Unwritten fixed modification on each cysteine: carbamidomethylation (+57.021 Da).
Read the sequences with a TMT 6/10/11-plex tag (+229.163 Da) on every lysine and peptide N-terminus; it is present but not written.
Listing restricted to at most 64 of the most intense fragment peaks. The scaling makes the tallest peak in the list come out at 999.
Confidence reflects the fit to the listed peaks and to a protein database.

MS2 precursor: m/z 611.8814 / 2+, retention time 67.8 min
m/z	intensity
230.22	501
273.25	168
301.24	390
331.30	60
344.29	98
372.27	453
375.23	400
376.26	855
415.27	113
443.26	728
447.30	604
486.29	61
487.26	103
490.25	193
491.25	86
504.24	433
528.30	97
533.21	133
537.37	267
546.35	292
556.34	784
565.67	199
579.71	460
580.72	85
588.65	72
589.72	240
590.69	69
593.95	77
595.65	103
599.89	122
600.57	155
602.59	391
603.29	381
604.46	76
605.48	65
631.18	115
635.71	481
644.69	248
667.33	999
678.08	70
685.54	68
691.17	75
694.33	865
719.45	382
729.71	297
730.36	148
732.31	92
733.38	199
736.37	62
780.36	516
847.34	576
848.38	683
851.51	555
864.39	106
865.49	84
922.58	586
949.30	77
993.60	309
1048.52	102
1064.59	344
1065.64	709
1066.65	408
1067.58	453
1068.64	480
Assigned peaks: 376.26 [y1] | 504.24 [y2] | 667.33 [y3] | 780.36 [y4] | 851.51 [y5] | 922.58 [y6] | 301.24 [b1] | 372.27 [b2] | 443.26 [b3] | 556.34 [b4] | 719.45 [b5] | 847.34 [b6] | 486.29 [y2-H2O] | 487.26 [y2-NH3] | 273.25 [a1] | 344.29 [a2] | 415.27 [a3] | 602.59 [prec-H2O(2+)]
Peptide candidates:
1. AAALYQK, 99%
PTMs: only the fixed ones; Chemical formula: C51[13C]8H97N11[15N]2O14; Calculated mass: 1221.7487 Da; Matched intensity: 42%; Backbone bonds with an ion: 6 of 6; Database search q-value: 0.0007; Source protein: Lebercilin domain-containing protein (PAPYR_10270, A0ABQ8UAK1); Taxon: Paratrimastix pyriformis; Residues the ladder does not order: none

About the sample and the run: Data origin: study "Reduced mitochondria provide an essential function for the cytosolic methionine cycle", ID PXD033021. Material from Paratrimastix pyriformis was analysed. Sample details: material: cells; tmt channels: differential centrifugation subcellular fractions (LOPIT). Digestion protease: trypsin. MS instrument: Orbitrap Fusion | fragmentation: CID. The fragment scans are low resolution (about ±0.5 m/z).